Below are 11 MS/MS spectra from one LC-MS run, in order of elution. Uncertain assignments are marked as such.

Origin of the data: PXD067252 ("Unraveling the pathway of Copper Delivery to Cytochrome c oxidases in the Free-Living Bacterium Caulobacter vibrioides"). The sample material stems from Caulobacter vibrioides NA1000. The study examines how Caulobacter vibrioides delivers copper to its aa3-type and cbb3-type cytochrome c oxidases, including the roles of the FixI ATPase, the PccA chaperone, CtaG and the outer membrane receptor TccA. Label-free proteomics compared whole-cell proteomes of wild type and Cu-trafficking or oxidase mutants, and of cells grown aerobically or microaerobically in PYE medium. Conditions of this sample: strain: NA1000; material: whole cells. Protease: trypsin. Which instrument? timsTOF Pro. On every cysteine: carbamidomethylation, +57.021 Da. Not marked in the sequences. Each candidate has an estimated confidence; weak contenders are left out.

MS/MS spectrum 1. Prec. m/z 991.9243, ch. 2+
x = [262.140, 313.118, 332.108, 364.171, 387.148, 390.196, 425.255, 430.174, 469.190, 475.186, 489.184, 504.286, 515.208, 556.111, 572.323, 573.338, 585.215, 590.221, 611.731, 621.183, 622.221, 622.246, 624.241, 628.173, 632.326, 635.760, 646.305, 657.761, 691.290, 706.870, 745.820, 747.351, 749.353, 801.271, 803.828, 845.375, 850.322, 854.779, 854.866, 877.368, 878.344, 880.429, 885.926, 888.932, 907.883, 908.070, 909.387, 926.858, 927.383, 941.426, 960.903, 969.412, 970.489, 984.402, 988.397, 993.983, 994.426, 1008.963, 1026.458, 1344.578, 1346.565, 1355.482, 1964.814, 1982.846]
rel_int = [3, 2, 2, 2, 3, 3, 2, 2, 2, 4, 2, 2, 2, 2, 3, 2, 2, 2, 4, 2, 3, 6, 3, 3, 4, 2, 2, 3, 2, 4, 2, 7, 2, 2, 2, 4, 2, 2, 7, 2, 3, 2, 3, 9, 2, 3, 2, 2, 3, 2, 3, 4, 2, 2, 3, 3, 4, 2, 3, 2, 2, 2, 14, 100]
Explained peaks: 262.140 (y2) | 390.196 (y3) | 475.186 (b4-H2O) | 622.246 (b5) | 632.326 (y5) | 745.820 (y12++) | 747.351 (y6) | 878.344 (b7) | 909.387 (y15-H2O++) | 988.397 (b8-H2O) | 1344.578 (y11-NH3) | 1982.846 (p)
Assignment: FQ(deam)SEEQQQTEDELQDK, 60%

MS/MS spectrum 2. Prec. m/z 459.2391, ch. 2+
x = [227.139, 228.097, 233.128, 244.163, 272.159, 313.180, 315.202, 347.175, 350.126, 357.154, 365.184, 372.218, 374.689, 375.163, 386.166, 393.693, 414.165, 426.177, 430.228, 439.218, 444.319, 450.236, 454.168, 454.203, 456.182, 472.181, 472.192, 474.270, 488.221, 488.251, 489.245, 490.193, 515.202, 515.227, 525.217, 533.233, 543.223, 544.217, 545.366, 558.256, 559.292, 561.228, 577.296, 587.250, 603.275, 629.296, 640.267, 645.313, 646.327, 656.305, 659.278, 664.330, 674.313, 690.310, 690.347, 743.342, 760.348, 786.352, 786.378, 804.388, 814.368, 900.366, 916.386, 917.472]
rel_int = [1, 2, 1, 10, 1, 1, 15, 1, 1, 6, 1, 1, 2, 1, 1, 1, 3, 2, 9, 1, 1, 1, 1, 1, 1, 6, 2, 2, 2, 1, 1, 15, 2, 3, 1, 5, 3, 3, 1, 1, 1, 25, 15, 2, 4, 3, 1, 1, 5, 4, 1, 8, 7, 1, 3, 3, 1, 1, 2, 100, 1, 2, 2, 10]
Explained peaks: 227.139 (y2-NH3) | 228.097 (internal GTS(-h2o)) | 244.163 (y2) | 272.159 (b3) | 315.202 (y3) | 365.184 (y7-H2O++) | 375.163 (internal GTS(-h2o)F) | 393.693 (y8-H2O++) | 430.228 (y4) | 450.236 (p-H2O++) | 488.251 (b5) | 559.292 (y5-H2O) | 577.296 (y5) | 603.275 (b6) | 629.296 (y6-NH3) | 656.305 (b7-H2O) | 674.313 (b7) | 786.378 (y8-H2O) | 804.388 (y8) | 917.472 (p)
Assignment: LGTS(-h2o)FDAPK, 50%; alternatively LGT(-h2o)SFDAPK, 40%

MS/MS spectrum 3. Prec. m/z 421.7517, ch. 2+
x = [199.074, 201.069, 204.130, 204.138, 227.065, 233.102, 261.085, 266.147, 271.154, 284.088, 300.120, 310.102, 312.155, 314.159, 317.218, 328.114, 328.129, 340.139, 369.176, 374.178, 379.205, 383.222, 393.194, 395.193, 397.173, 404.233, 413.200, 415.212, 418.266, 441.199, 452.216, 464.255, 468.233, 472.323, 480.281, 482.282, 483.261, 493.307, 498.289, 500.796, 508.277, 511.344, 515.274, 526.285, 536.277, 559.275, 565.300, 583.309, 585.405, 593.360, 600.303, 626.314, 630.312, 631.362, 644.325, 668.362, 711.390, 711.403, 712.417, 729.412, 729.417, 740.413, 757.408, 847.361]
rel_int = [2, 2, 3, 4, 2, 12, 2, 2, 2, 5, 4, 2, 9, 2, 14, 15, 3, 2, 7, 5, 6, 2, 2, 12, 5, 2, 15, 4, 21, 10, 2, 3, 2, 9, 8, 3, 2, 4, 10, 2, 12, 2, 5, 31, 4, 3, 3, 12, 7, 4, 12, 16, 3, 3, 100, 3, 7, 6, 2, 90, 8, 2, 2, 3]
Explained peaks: 204.130 (y2) | 300.120 (internal TD(-h2o)T) | 312.155 (internal LTD(-h2o)) | 317.218 (y3) | 369.176 (internal D(-h2o)TLG) | 413.200 (internal LTD(-h2o)T) | 418.266 (y4) | 498.289 (a5) | 508.277 (b5-H2O) | 515.274 (y5) | 526.285 (b5) | 711.403 (y7-H2O) | 729.412 (y7)
Assignment: LLTD(-h2o)TLGK, 65%; alternatively LLT(-h2o)DTLGK, 20%

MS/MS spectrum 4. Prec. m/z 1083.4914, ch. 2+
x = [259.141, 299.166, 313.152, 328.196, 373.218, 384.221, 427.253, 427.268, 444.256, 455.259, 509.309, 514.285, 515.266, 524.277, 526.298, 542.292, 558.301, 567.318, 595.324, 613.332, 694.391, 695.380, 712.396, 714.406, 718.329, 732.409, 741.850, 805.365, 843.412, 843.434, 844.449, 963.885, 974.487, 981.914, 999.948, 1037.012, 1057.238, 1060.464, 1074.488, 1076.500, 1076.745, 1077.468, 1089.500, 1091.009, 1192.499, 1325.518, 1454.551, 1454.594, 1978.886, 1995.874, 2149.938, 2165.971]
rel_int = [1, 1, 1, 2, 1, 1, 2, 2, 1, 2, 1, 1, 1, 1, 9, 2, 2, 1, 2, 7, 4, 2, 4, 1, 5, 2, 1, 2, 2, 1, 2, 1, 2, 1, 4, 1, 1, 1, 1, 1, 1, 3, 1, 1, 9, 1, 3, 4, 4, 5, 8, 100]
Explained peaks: 259.141 (y2-NH3) | 299.166 (b4) | 373.218 (y3) | 427.268 (a6) | 444.256 (y4) | 455.259 (b6) | 526.298 (b7) | 558.301 (y5) | 595.324 (b8-H2O) | 613.332 (b8) | 694.391 (b9-H2O) | 712.396 (b9) | 718.329 (y6) | 805.365 (y7) | 843.434 (b10) | 974.487 (b11) | 1060.464 (y10-NH3) | 1074.488 (p-H2O++) | 1077.468 (y10) | 1089.500 (b12) | 1192.499 (y11) | 1454.594 (y13) | 1995.874 (y20) | 2165.971 (p)
Assignment: AVAGGVASVMMN(deam)SGQSCNAPTR, 98%
Calculated monoisotopic mass: 2164.9664 Da
Matched intensity: 76%
Order not shown by the fragments: A1-V2, A3-G4, G5-V6, S13-Q15, P20-R22

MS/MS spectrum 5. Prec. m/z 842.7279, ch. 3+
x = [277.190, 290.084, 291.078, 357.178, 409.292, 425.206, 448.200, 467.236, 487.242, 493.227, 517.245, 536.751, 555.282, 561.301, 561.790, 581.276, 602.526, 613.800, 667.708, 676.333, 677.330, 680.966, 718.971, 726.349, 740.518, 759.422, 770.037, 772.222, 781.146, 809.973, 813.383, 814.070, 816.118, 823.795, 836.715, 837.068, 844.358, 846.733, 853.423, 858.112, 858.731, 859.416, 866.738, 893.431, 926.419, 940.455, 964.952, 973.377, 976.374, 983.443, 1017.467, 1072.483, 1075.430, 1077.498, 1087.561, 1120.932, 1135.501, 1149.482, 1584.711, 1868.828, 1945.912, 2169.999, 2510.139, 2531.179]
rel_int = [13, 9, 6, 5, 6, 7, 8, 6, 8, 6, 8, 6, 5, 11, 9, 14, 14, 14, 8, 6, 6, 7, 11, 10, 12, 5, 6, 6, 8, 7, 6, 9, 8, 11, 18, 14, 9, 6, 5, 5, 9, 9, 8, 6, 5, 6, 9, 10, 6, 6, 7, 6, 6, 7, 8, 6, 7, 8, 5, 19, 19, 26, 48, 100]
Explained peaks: 357.178 (b4) | 561.301 (y5) | 676.333 (y6) | 813.383 (y7) | 940.455 (b9) | 964.952 (y17-NH3++) | 983.443 (b18++) | 1945.912 (y17) | 2169.999 (y19)
Assignment: IGADHSPYVICELSGNHN(deam)GSLER, 90%
Calculated monoisotopic mass: 2525.1605 Da
Matched intensity: 14%
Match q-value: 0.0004
Order not shown by the fragments: I1-D4, H5-S6, P7-V9, I10-N16, G19-R23

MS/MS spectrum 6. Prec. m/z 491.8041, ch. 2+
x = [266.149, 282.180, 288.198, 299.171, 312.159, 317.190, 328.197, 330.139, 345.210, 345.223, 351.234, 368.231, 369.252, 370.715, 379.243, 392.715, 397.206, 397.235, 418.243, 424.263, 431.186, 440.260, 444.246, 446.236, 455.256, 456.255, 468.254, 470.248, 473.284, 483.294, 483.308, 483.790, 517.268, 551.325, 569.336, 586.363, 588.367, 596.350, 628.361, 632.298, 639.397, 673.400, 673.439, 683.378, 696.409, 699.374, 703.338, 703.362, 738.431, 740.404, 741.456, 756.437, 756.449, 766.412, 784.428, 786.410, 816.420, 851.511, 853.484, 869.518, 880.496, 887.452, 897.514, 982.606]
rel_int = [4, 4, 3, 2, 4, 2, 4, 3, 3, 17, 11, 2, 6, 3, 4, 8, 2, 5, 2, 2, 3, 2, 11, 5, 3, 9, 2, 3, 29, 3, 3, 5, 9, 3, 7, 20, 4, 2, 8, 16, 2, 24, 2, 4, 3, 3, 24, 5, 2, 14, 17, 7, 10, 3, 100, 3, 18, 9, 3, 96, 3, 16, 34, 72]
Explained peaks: 288.198 (y2) | 299.171 (internal LQG) | 328.197 (y3-NH3) | 345.223 (y3) | 456.255 (y4-NH3) | 473.284 (y4) | 483.294 (p-NH3++) | 569.336 (y5-NH3) | 586.363 (y5) | 673.400 (y6) | 738.431 (y7-H2O) | 756.437 (y7) | 851.511 (y8-H2O) | 869.518 (y8) | 982.606 (p)
Assignment: LLT(-h2o)SLQGLR, 90%
Calculated monoisotopic mass: 981.5971 Da
Matched intensity: 43%
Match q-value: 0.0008
Order not shown by the fragments: L8-R9

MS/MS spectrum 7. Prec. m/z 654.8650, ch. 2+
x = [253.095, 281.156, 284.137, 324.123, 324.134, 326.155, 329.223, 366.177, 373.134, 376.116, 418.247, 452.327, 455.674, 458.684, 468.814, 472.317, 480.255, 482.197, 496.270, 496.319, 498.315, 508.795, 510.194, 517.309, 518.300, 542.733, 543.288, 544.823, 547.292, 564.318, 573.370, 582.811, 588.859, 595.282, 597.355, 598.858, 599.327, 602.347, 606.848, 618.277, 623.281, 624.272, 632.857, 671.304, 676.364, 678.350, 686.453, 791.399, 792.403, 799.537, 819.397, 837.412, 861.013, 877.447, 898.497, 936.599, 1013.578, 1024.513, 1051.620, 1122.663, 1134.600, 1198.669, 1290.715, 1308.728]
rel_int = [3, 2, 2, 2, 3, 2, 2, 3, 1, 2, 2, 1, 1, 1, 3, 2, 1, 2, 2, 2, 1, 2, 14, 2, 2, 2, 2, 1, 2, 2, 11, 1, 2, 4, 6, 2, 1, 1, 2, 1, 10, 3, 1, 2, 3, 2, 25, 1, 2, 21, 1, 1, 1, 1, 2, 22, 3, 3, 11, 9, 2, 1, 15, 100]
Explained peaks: 366.177 (internal DHL) | 373.134 (b4) | 472.317 (y4) | 482.197 (a5) | 510.194 (b5) | 517.309 (y9-H2O++) | 573.370 (y5) | 595.282 (a6) | 597.355 (y11++) | 623.281 (b6) | 686.453 (y6) | 799.537 (y7) | 819.397 (b8-H2O) | 837.412 (b8) | 936.599 (y8) | 1051.620 (y9) | 1122.663 (y10) | 1134.600 (b11) | 1308.728 (p)
Assignment: DAADHLLTIIAR, 99%
Calculated monoisotopic mass: 1307.7197 Da
Matched intensity: 72%
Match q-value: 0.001
Cleavage: one end was not made by the enzyme
Order not shown by the fragments: I9-A11

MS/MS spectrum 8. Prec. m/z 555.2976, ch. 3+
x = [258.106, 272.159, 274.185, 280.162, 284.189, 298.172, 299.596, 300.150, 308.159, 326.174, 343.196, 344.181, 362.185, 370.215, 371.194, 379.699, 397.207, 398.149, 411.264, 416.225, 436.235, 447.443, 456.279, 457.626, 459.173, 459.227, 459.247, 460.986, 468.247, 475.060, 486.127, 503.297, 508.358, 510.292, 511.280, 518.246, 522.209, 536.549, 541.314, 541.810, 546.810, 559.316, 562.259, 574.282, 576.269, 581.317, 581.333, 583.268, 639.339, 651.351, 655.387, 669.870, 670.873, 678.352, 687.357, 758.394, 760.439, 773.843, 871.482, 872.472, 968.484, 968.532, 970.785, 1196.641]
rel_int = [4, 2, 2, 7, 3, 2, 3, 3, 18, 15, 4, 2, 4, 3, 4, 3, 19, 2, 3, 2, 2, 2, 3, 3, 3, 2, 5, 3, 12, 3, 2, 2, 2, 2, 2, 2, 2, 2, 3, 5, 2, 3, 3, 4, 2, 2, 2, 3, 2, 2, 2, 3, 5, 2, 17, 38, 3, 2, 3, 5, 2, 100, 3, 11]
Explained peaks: 298.172 (a3) | 308.159 (b3-H2O) | 326.174 (b3) | 344.181 (y5++) | 371.194 (y6-NH3++) | 379.699 (y6++) | 397.207 (b4) | 436.235 (y7++) | 459.247 (y3) | 468.247 (b5) | 510.292 (internal PLAID) | 541.314 (y9++) | 574.282 (y4) | 583.268 (b6) | 669.870 (y12++) | 678.352 (b7-H2O) | 687.357 (y5) | 758.394 (y6) | 871.482 (y7) | 968.532 (y8) | 1196.641 (y10)
Assignment: (pyro)-ETLAADIPLAIDHFR, 75%

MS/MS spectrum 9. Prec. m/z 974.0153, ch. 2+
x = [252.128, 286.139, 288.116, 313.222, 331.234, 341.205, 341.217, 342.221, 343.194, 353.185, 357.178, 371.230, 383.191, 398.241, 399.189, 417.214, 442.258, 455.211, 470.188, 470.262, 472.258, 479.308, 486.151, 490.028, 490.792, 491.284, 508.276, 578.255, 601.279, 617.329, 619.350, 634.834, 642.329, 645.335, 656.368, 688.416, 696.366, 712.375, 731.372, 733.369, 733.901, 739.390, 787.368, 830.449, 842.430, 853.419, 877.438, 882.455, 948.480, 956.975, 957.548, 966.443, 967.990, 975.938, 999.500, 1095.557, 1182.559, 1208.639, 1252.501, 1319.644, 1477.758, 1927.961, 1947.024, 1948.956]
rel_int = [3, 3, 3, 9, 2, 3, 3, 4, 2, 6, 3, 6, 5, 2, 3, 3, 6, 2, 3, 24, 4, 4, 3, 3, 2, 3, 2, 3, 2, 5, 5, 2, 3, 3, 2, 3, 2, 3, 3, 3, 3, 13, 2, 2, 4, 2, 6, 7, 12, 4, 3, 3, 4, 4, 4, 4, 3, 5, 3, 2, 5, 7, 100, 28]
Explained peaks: 286.139 (internal GVQ(deam)) | 288.116 (internal SAE) | 313.222 (y3-H2O) | 331.234 (y3) | 341.217 (b4) | 357.178 (internal AGVQ(deam)) | 383.191 (internal GVQ(deam)P) | 399.189 (internal Q(deam)PTA) | 442.258 (y4-H2O) | 470.262 (b5) | 739.390 (b8) | 877.438 (y8) | 948.480 (y9) | 1095.557 (y10) | 1208.639 (y11) | 1477.758 (y14) | 1947.024 (p)
Assignment: LAGVQ(deam)PTALFAMQSAEAIK, 90%
Calculated monoisotopic mass: 1946.0183 Da
Matched intensity: 53%
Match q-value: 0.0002
Order not shown by the fragments: L1-V4, P6-A8, M12-E16, A17-K19

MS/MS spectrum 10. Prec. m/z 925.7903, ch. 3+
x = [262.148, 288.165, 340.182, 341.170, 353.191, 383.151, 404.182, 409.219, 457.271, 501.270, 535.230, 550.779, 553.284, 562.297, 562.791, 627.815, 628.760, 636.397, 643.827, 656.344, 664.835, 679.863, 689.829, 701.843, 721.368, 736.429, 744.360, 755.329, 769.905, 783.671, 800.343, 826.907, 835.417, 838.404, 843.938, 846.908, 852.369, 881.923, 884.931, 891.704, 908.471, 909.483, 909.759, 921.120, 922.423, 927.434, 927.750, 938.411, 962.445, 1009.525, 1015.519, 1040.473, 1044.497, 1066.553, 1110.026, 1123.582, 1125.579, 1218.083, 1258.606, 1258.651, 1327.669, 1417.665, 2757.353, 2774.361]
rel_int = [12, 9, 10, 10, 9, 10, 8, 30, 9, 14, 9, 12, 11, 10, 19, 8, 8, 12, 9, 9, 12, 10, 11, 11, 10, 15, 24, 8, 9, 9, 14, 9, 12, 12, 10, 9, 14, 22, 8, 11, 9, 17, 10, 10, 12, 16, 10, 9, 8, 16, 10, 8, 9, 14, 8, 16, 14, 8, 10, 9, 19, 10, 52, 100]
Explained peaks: 262.148 (y2) | 409.219 (y3) | 550.779 (b10++) | 553.284 (y11-H2O++) | 562.297 (y11++) | 736.429 (y6) | 744.360 (b14-H2O++) | 826.907 (b15++) | 838.404 (y16++) | 846.908 (b16-NH3++) | 881.923 (y17++) | 908.471 (y8) | 1009.525 (y9) | 1066.553 (y10) | 1123.582 (y11) | 1327.669 (y13)
Assignment: VDKPLETVMSNSFGFGGTN(deam)GTLIFSR, 85%
Calculated monoisotopic mass: 2774.3585 Da
Matched intensity: 27%
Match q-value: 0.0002
Order not shown by the fragments: V1-M9, N11-F13, G14-F15, N19-G20, T21-I23, S25-R26

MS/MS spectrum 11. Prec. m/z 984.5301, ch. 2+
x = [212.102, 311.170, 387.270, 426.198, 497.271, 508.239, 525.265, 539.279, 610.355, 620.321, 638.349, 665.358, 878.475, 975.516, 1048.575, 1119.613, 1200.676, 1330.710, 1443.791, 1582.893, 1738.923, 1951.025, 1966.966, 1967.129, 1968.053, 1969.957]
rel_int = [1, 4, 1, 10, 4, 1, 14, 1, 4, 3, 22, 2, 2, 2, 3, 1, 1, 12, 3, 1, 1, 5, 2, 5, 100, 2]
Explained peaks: 212.102 (b2) | 311.170 (b3) | 387.270 (y3) | 426.198 (b4) | 497.271 (a5) | 508.239 (b5-NH3) | 525.265 (b5) | 610.355 (a6) | 638.349 (b6) | 665.358 (y5) | 878.475 (y7) | 975.516 (p-H2O++) | 1048.575 (y9) | 1119.613 (y10) | 1330.710 (y12) | 1443.791 (y13) | 1968.053 (p)
Assignment: PNVDVLPNAGLNVYDVLR, 99%
Calculated monoisotopic mass: 1967.0476 Da
Matched intensity: 90%
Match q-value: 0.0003
Cleavage: one end was not made by the enzyme
Order not shown by the fragments: P1-N2, P7-N8, G10-L11, N12-V13, Y14-D15, V16-R18